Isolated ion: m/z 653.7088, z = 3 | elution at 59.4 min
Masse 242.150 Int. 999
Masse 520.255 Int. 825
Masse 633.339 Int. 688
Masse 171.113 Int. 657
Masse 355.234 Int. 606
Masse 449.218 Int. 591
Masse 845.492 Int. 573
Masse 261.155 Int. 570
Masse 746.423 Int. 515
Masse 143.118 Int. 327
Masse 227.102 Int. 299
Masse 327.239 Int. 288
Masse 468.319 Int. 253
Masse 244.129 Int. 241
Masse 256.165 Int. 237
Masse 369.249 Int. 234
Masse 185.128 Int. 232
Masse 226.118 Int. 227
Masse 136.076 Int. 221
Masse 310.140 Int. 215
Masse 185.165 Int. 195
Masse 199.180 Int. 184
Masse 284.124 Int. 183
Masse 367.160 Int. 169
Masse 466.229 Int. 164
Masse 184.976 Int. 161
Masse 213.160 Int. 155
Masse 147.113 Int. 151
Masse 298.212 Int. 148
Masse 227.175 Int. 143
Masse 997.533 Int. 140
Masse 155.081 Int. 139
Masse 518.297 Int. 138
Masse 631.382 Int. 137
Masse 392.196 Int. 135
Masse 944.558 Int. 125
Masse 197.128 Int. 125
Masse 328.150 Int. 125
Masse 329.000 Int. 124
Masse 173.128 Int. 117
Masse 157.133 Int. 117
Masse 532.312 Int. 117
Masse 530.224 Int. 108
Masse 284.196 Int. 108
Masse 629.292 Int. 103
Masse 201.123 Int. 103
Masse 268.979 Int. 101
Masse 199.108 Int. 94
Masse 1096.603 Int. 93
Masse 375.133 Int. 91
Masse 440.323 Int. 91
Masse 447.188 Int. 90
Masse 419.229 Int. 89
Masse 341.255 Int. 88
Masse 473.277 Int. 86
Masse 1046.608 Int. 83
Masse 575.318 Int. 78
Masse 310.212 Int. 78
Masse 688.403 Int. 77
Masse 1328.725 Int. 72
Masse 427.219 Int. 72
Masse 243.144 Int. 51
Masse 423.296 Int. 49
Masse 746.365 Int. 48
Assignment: VAALIYGPETVVILAGMNK, probability 99%
Modifications: none
Chemical formula: C90H151N21O25S
Precursor error: +6.9 ppm
Share of listed intensity explained: 83%
Backbone bonds with an ion: 15 of 18
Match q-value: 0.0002
Protein's organism: Roseburia intestinalis
Precursor neutral mass: 1958.105 Da
Order not shown by the fragments: V1-A2, P8-T10
Ion assignments:
242.150  b3
520.255  y5
633.339  y6
171.113  b2
355.234  b4
449.218  y4
845.492  y8
261.155  y2
746.423  y7
143.118  a2
227.102  internal-PE
327.239  a4
468.319  b5
244.129  y2-NH3
256.165  internal-AAL
369.249  internal-AALI
185.128  internal-AL
136.076  imm(Y)
310.140  internal-PET-H2O
185.165  internal-VI-CO
199.180  internal-LI-CO
284.124  internal-GPE
213.160  internal-VI
147.113  y1
298.212  internal-ALI
227.175  internal-LI
997.533  b10-H2O
155.081  internal-GP
631.382  b6
392.196  y3
944.558  y9
328.150  internal-PET
173.128  internal-TV-CO
157.133  internal-AL-CO
201.123  internal-TV
199.108  internal-PE-CO
1096.603  b11-H2O
440.323  a5
447.188  internal-YGPE
688.403  b7
1328.725  y13
427.219  internal-PETV
243.144  y2-H2O

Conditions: The sample was prepared from Roseburia intestinalis L1-82. The enzyme used for digestion was trypsin. Data were collected with HCD fragmentation on Q Exactive.